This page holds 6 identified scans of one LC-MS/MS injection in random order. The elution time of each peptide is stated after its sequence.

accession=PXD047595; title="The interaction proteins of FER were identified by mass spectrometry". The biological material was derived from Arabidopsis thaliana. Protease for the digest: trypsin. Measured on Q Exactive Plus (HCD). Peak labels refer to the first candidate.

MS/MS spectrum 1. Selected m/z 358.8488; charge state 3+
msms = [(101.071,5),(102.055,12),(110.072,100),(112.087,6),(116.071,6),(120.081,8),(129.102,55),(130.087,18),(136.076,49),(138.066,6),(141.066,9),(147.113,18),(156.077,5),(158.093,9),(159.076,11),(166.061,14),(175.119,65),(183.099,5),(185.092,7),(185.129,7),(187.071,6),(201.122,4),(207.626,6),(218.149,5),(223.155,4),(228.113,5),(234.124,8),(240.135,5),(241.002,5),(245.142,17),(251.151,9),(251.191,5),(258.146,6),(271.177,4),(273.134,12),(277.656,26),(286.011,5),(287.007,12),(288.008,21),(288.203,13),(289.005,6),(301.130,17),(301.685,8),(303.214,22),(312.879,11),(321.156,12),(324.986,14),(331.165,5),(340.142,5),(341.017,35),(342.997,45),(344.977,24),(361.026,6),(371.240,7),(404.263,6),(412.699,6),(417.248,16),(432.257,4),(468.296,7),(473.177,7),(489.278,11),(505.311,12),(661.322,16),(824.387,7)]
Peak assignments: 175.119 = y1 +R, 303.214 = y2 +K, 432.257 = y3 +E, 489.278 = y4 +G, 245.142 = y4++, 661.322 = y6 +GD, 331.165 = y6++, 824.387 = y7 +Y, 412.699 = y7++, 321.156 = y8+++ +H, 251.151 = b2 +IH, 158.093 = y1-NH3, 207.626 = y3-H2O++, 223.155 = a2, 473.177 = int(HYGD), 102.055 = immonium E, 110.072 = immonium H, 112.087 = immonium R-NH3, 136.076 = immonium Y
Ranked matches: {"IHYGDGEKR": 0.99}
tR = 23.6 min

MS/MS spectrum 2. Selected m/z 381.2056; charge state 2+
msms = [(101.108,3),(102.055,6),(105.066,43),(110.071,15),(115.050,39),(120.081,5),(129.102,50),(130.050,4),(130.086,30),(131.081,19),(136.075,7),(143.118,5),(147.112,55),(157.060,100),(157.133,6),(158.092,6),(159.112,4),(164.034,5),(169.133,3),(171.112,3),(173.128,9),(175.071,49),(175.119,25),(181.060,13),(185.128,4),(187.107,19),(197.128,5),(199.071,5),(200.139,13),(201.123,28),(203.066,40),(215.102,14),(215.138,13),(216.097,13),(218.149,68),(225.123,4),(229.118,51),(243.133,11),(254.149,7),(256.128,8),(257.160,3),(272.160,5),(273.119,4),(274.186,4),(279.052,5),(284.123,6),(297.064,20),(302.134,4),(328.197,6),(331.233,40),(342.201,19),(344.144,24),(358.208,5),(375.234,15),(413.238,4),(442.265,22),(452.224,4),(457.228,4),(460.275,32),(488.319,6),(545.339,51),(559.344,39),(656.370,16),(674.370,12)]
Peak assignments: 147.112 = y1 +K, 218.149 = y2 +A, 331.233 = y3 +L, 460.275 = y4 +E, 559.344 = y5 +V, 674.370 = y6 +D, 203.066 = b2 +SD, 302.134 = b3 +V, 129.102 = y1-H2O, 130.086 = y1-NH3, 200.139 = y2-H2O, 201.123 = y2-NH3, 442.265 = y4-H2O, 284.123 = b3-H2O, 175.071 = a2, 342.201 = int(VEL), 344.144 = int(DVE), 413.238 = int(VELA), 457.228 = int(DVEL), 101.108 = immonium K, 102.055 = immonium E
Ranked matches: {"SDVELAK": 0.99}
tR = 31.6 min

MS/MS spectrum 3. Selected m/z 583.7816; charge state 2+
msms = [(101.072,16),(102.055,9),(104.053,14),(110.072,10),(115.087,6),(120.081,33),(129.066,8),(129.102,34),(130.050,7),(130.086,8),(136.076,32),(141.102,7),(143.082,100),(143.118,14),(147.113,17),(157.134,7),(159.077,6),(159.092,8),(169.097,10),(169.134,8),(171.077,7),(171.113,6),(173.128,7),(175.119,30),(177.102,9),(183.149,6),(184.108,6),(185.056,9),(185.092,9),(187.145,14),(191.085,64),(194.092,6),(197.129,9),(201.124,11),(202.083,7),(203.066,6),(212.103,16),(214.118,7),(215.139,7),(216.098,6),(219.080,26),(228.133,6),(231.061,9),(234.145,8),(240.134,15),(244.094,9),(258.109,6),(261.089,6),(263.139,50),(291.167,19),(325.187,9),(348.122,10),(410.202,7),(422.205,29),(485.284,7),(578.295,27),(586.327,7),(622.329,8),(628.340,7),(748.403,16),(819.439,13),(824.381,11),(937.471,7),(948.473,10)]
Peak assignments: 147.113 = y1 +K, 234.145 = y2 +S, 291.167 = y3 +G, 422.205 = y4 +M, 578.295 = y6 +GV, 748.403 = y8 +GI, 819.439 = y9 +A, 948.473 = y10 +E, 219.080 = b2 +SM, 348.122 = b3 +E, 129.102 = y1-H2O, 130.086 = y1-NH3, 191.085 = a2, 228.133 = int(GIG), 258.109 = int(EAG), 102.055 = immonium E, 104.053 = immonium M
Ranked matches: {"SMEAGIGVMGSK": 0.99}
tR = 63.1 min

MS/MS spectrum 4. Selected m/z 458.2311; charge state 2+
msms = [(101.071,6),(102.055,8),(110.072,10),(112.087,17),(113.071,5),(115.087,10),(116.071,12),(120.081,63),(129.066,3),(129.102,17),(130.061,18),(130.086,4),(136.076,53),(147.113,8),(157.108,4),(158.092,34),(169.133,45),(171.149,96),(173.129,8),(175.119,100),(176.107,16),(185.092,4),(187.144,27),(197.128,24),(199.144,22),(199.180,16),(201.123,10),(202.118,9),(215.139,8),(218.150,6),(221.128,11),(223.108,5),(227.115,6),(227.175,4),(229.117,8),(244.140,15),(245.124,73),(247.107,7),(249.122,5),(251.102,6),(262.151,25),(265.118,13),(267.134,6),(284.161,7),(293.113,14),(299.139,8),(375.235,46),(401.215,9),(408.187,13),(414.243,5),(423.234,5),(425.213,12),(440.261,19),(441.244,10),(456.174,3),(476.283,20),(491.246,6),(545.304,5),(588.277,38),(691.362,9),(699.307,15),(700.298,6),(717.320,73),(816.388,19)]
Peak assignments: 175.119 = y1 +R, 262.151 = y2 +S, 425.213 = y3 +Y, 588.277 = y4 +Y, 717.320 = y5 +E, 816.388 = y6 +V, 199.144 = b2 +VV, 491.246 = b4 +EY, 157.108 = y1-H2O, 158.092 = y1-NH3, 244.140 = y2-H2O, 245.124 = y2-NH3, 408.187 = y3-NH3, 699.307 = y5-H2O, 700.298 = y5-NH3, 171.149 = a2, 201.123 = int(VE-CO), 223.108 = int(YS-CO), 229.117 = int(VE), 251.102 = int(YS), 265.118 = int(EY-CO), 293.113 = int(EY), 456.174 = int(EYY), 102.055 = immonium E, 112.087 = immonium R-NH3, 136.076 = immonium Y
Ranked matches: {"VVEYYSR": 0.99}
tR = 43.5 min

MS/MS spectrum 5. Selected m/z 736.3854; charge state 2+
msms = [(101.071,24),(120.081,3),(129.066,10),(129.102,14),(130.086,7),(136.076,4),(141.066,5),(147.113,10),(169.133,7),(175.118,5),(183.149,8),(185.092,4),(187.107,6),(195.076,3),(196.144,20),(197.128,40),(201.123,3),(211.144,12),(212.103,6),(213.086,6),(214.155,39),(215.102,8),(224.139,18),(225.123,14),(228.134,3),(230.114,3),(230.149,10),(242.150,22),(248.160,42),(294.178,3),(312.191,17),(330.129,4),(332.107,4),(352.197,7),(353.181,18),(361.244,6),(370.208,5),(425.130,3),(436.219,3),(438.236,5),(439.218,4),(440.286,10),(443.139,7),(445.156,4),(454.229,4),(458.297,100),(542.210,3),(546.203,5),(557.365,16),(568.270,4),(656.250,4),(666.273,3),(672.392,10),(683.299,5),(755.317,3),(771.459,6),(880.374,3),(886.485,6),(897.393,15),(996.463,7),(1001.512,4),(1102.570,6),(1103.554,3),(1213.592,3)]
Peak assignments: 147.113 = y1 +K, 248.160 = y2 +T, 361.244 = y3 +L, 458.297 = y4 +P, 557.365 = y5 +V, 672.392 = y6 +D, 771.459 = y7 +V, 886.485 = y8 +D, 1001.512 = y9 +D, 1102.570 = y10 +T, 242.150 = b2 +QL, 370.208 = b3 +Q, 129.102 = y1-H2O, 130.086 = y1-NH3, 230.149 = y2-H2O, 440.286 = y4-H2O, 1213.592 = y11-NH3, 224.139 = b2-H2O, 225.123 = b2-NH3, 352.197 = b3-H2O, 353.181 = b3-NH3, 454.229 = b4-NH3, 568.270 = b5-H2O, 683.299 = b6-H2O, 897.393 = b8-H2O, 996.463 = b9-H2O, 101.071 = a1, 214.155 = a2, 169.133 = int(VP-CO), 183.149 = int(PL-CO), 187.107 = int(DV-CO), 197.128 = int(VP), 211.144 = int(PL), 212.103 = int(QT-H2O), 215.102 = int(DV), 230.114 = int(QT), 294.178 = int(PLT-H2O), 312.191 = int(PLT), 330.129 = int(DDV), 332.107 = int(TDD), 445.156 = int(DDVD)
Ranked matches: {"QLQTDDVDVPLTK": 0.99}
tR = 69.1 min

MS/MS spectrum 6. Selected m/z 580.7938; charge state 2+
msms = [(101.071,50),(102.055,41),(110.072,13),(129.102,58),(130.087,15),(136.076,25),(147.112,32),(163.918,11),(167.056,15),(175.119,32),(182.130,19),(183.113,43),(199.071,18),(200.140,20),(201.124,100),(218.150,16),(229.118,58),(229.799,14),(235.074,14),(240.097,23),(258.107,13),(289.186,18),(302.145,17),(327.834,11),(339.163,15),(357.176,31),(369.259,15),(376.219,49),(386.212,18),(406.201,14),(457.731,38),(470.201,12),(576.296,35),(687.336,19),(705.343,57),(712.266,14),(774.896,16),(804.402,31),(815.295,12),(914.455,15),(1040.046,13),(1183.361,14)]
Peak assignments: 147.112 = y1 +K, 218.150 = y2 +A, 289.186 = y3 +A, 376.219 = y4 +S, 576.296 = y6 +AE, 705.343 = y7 +E, 804.402 = y8 +V, 229.118 = b2 +VE, 357.176 = b3 +Q, 129.102 = y1-H2O, 130.087 = y1-NH3, 200.140 = y2-H2O, 687.336 = y7-H2O, 914.455 = y9-H2O, 457.731 = y9-H2O++, 339.163 = b3-H2O, 201.124 = a2, 240.097 = int(EQ-H2O), 258.107 = int(EQ), 101.071 = immonium Q, 102.055 = immonium E
Ranked matches: {"VEQVEAESAAK": 0.99}
tR = 34.2 min